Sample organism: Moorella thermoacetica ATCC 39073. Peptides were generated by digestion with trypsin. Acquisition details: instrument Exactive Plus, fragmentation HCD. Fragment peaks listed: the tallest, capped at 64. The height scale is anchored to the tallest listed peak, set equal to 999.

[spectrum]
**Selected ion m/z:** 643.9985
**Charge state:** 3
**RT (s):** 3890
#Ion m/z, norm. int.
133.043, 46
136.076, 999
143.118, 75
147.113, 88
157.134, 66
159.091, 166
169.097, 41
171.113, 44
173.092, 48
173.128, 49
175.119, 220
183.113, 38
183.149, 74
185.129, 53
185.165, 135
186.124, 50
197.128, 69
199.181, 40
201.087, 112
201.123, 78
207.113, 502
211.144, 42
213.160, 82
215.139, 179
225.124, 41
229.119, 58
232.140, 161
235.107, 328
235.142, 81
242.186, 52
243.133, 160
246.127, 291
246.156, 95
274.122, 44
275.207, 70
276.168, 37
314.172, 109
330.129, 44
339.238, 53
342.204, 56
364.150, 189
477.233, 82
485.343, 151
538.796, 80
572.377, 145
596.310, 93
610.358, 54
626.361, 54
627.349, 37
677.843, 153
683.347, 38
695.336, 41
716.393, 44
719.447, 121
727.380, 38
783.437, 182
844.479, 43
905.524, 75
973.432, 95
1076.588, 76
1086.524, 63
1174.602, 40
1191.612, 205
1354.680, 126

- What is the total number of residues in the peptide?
  16 amino acid residues.

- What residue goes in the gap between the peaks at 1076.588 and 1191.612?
  The two peaks differ by 115.024; this matches aspartate (D), residue mass 115.027.

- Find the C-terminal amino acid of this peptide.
  Lysine (K)

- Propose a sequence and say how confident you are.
  * YAELVYDGNWFSPLKK (high)

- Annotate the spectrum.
  immonium Y: 136.076
y1: 147.113
immonium W: 159.091
int(AE-CO): 173.092
int(PL-CO): 183.149
int(LV-CO): 185.165
int(AE): 201.087
a2: 207.113
int(PL): 211.144
int(LV): 213.160
int(EL-CO): 215.139
int(EL-H2O): 225.124
b2: 235.107
int(LK): 242.186
int(EL): 243.133
y2: 275.207
int(AEL): 314.172
int(PLK): 339.238
int(ELV): 342.204
b3: 364.150
b4: 477.233
y4: 485.343
y9^2: 538.796
y5: 572.377
y10^2: 596.310
y11^2: 677.843
y6: 719.447
y12^2: 727.380
y7: 905.524
y9: 1076.588
y10: 1191.612
y11: 1354.680

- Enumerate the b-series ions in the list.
  b2, b3 and b4.

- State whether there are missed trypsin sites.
  1, on the C-terminal side of K15.

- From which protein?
  Argininosuccinate synthase (argG, Q2RG67), residues 313 to 328; the same sequence is also encoded elsewhere (other genes: 1).